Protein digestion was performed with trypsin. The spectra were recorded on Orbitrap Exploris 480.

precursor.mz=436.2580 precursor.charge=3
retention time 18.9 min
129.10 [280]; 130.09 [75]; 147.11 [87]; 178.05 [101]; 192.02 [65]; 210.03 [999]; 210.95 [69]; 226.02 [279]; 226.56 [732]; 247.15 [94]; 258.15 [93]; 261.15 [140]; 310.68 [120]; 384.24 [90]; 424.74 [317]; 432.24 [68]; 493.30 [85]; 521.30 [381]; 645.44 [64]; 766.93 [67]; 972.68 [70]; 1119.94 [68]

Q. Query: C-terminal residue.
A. Lysine, i.e. K.

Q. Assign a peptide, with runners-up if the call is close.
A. RINHVVEIAQK, 0.99

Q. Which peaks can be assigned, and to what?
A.
y1-H2O+: 129.10
y1-NH3+: 130.09
y1+: 147.11
y2-NH3+: 258.15
b4++: 261.15
b5++: 310.68
b3+: 384.24
b7++: 424.74
a4+: 493.30
b4+: 521.30

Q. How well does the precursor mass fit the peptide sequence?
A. The expected m/z is 436.2578, making the error +0.3 ppm.

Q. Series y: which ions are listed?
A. y1.